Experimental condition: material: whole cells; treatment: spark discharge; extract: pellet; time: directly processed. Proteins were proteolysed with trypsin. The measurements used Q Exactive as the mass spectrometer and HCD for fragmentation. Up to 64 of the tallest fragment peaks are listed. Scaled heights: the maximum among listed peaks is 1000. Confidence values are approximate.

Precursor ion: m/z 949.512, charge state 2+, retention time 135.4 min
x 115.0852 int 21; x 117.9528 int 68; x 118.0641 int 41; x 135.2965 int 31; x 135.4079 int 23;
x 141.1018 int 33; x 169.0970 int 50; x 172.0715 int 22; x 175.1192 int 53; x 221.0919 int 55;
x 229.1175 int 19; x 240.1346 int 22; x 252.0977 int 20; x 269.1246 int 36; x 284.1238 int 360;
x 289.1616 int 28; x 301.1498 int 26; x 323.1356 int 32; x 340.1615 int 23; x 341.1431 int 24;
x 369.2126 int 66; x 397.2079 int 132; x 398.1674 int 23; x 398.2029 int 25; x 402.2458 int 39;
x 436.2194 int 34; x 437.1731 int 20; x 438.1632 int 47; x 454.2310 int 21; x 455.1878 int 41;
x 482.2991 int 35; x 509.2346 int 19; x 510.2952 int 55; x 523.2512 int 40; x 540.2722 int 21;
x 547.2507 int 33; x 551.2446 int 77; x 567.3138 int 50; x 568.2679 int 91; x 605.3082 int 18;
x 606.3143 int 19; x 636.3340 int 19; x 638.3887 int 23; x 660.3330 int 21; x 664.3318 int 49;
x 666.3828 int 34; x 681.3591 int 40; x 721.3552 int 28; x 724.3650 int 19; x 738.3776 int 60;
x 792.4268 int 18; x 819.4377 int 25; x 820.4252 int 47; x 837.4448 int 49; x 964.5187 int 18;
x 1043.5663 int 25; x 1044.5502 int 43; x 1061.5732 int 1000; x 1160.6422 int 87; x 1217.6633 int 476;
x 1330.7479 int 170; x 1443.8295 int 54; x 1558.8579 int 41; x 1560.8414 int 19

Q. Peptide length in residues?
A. 18 residues.

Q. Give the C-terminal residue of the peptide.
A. Arginine, R.

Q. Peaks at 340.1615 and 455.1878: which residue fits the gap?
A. The peaks are 115.0263 apart, matching aspartate (D) with residue mass 115.0269.

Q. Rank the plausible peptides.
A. GNPADLLGVPSSFQILNR 0.98

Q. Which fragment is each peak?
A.
175.1192 → y1 +R
289.1616 → y2 +N
402.2458 → y3 +L
964.5187 → y8
1061.5732 → y9 +P
1160.6422 → y10 +V
1217.6633 → y11 +G
1330.7479 → y12 +L
1443.8295 → y13 +L
1558.8579 → y14 +D
172.0715 → b2 +GN
269.1246 → b3 +P
340.1615 → b4 +A
455.1878 → b5 +D
568.2679 → b6 +L
681.3591 → b7 +L
738.3776 → b8 +G
837.4448 → b9 +V
1043.5663 → y9-H2O
1044.5502 → y9-NH3
252.0977 → b3-NH3
323.1356 → b4-NH3
437.1731 → b5-H2O
438.1632 → b5-NH3
551.2446 → b6-NH3
664.3318 → b7-NH3
721.3552 → b8-NH3
819.4377 → b9-H2O
820.4252 → b9-NH3
141.1018 → int PA-CO
169.0970 → int PA
229.1175 → int DL
284.1238 → int PAD
397.2079 → int PADL
398.1674 → int NPAD
510.2952 → int PADLL
547.2507 → int PSSFQ
567.3138 → int PADLLG
660.3330 → int PSSFQI

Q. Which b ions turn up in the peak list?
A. b2, b3, b4, b5, b6, b7, b8 and b9.

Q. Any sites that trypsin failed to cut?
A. Missed sites: 0.

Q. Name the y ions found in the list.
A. y1, y2, y3, y8, y9, y10, y11, y12, y13 and y14.